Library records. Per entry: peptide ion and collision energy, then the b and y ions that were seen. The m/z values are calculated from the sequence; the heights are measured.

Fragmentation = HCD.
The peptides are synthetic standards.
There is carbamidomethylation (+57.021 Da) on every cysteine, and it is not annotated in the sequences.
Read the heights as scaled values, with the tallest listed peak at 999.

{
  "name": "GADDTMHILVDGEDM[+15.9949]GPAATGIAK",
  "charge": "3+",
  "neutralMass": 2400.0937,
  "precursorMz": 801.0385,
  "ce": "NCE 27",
  "msms": [[129.066,50,"b2"],[147.113,110,"y1"],[218.150,260,"y2"],[244.093,40,"b3"],[331.234,30,"y3"],[359.120,20,"b4"],[364.719,340,"y8++"],[388.255,160,"y4"],[393.229,70,"y9++"],[460.167,40,"b5"],[466.747,150,"y10++"],[477.721,30,"b9++"],[489.303,260,"y5"],[524.261,110,"y11++"],[527.255,20,"b10++"],[560.340,260,"y6"],[584.769,30,"b11++"],[588.782,10,"y12++"],[591.208,20,"b6"],[613.280,30,"b12++"],[617.293,40,"y13++"],[631.377,120,"y7"],[674.806,80,"y14++"],[677.801,30,"b13++"],[724.340,60,"y15++"],[728.267,60,"b7"],[728.430,659,"y8"],[735.314,90,"b14++"],[780.882,20,"y16++"],[785.452,999,"y9"],[808.832,50,"b15++"],[837.343,30,"b16++"],[841.351,260,"b8"],[932.487,180,"y10"],[954.435,360,"b9"],[956.906,20,"b19++"],[971.474,20,"y19++"],[1021.998,20,"y20++"],[1035.941,20,"b21++"],[1047.514,180,"y11"],[1053.503,420,"b10"],[1079.511,40,"y21++"],[1137.025,20,"y22++"],[1168.530,200,"b11"],[1176.557,10,"y12"],[1225.552,60,"b12"],[1233.578,30,"y13"],[1348.605,50,"y14"],[1354.594,140,"b13"],[1469.621,90,"b14"],[1616.657,20,"b15"],[1673.678,50,"b16"]]
}

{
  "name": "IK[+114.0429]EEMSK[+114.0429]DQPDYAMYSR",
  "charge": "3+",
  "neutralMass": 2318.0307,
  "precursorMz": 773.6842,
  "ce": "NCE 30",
  "msms": [[175.119,50,"y1"],[262.151,60,"y2"],[356.229,80,"b2"],[425.214,120,"y3"],[485.272,60,"b3"],[501.721,200,"y8++"],[537.766,20,"b7++"],[556.255,190,"y4"],[595.280,50,"b8++"],[614.314,50,"b4"],[627.292,240,"y5"],[659.309,40,"b9++"],[744.333,20,"y11++"],[745.355,100,"b5"],[765.349,10,"b11++"],[787.849,20,"y12++"],[790.355,350,"y6"],[832.387,70,"b6"],[905.382,160,"y7"],[982.412,30,"y15++"],[1002.435,999,"y8"],[1074.525,40,"b7"],[1103.481,20,"y16++"],[1130.494,100,"y9"],[1189.552,40,"b8"],[1245.521,100,"y10"],[1317.610,30,"b9"]]
}

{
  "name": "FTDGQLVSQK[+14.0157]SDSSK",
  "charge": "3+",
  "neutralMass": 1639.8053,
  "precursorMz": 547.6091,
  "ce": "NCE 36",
  "msms": [[147.113,210,"y1"],[234.145,180,"y2"],[249.123,220,"b2"],[321.177,310,"y3"],[436.204,50,"y4"],[440.722,140,"y8++"],[490.256,180,"y9++"],[523.236,160,"y5"],[546.798,270,"y10++"],[549.230,10,"b5"],[610.828,90,"y11++"],[639.338,430,"y12++"],[665.346,200,"y6"],[696.852,509,"y13++"],[747.376,290,"y14++"],[793.405,100,"y7"],[880.437,999,"y8"],[979.505,709,"y9"],[1092.589,340,"y10"],[1277.670,30,"y12"]]
}

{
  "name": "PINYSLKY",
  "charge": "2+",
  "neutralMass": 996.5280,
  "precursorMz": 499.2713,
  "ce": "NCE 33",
  "msms": [[182.081,999,"y1"],[211.144,177,"b2"],[310.176,303,"y2"],[325.187,240,"b3"],[423.260,101,"y3"],[488.250,76,"b4"],[510.292,114,"y4"],[575.282,101,"b5"],[673.356,63,"y5"],[688.366,38,"b6"],[787.398,443,"y6"],[816.461,101,"b7"],[900.483,164,"y7"]]
}

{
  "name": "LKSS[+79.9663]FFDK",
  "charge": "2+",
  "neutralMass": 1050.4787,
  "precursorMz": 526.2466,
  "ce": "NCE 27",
  "msms": [[147.113,599,"y1"],[242.186,809,"b2"],[262.140,320,"y2"],[329.218,70,"b3"],[409.208,160,"y3"],[469.705,999,"y7++"],[496.217,40,"b4"],[556.277,250,"y4"],[723.275,150,"y5"],[810.307,879,"y6"],[905.380,290,"b7"],[938.402,280,"y7"]]
}

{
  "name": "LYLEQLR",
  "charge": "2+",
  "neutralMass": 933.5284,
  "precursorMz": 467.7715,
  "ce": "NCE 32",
  "msms": [[175.119,140,"y1"],[277.155,180,"b2"],[288.203,40,"y2"],[416.262,160,"y3"],[545.304,350,"y4"],[658.388,999,"y5"],[821.452,260,"y6"]]
}

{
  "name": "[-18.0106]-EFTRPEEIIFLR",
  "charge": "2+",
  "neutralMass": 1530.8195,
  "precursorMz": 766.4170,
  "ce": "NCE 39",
  "msms": [[175.119,999,"y1"],[259.108,90,"b2"],[288.203,110,"y2"],[360.155,110,"b3"],[435.271,160,"y3"],[436.201,30,"b7++"],[492.743,10,"b8++"],[508.792,90,"y8++"],[516.257,290,"b4"],[548.355,130,"y4"],[586.843,30,"y9++"],[613.309,10,"b5"],[637.367,20,"y10++"],[661.440,180,"y5"],[742.352,120,"b6"],[790.482,200,"y6"],[871.394,380,"b7"],[919.525,100,"y7"],[984.479,280,"b8"],[1016.578,629,"y8"],[1097.563,180,"b9"],[1244.631,120,"b10"],[1357.715,40,"b11"]]
}